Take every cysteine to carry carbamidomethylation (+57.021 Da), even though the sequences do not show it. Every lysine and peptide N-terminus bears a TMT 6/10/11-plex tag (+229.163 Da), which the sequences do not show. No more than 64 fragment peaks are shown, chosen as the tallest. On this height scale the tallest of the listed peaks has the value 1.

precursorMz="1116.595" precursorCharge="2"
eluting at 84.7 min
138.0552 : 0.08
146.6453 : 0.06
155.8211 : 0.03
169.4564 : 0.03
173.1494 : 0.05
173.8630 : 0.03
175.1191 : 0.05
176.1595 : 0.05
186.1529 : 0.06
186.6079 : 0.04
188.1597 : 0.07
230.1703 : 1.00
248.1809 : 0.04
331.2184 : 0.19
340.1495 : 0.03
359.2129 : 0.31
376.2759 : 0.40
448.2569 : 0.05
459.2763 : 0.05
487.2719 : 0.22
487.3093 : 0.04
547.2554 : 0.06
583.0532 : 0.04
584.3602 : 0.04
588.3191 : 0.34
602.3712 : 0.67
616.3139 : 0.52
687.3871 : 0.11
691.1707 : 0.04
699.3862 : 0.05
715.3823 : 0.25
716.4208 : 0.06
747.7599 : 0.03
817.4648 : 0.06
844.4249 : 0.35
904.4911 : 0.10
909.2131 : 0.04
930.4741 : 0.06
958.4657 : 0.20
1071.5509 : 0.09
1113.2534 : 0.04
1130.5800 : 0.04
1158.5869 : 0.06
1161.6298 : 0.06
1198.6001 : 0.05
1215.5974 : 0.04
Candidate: EQEVENLSGLSTNPEK, probability 99%
Monoisotopic mass: 2231.1687 Da; Intensity explained: 84%; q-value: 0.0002; Protein match: Lysosome-associated membrane glycoprotein 5 (Lamp5, Q9D387); Protein positions: 30-45; Organism: Mus musculus; Termini: one end was not made by the enzyme; Residues the ladder does not order: P14-E15
Fragment ions: 230.1703 intact tag, 331.2184 a1, 359.2129 b1, 376.2759 y1, 459.2763 a2, 487.2719 b2, 487.3093 y2-H2O, 584.3602 y3-H2O, 588.3191 a3, 602.3712 y3, 616.3139 b3, 687.3871 a4, 699.3862 y4-NH3, 715.3823 b4, 716.4208 y4, 817.4648 y5, 844.4249 b5, 904.4911 y6, 930.4741 a6, 958.4657 b6, 1071.5509 b7, 1158.5869 b8, 1161.6298 y9, 1215.5974 b9

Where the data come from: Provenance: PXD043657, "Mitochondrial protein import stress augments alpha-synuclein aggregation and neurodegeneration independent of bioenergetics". Organism of origin: Mus musculus. Experimental condition: material: spinal cord, Triton X-100 insoluble fraction; extract: 0.5% Triton X-100 insoluble fraction. The protease here was trypsin. Spectra from Orbitrap Fusion Lumos.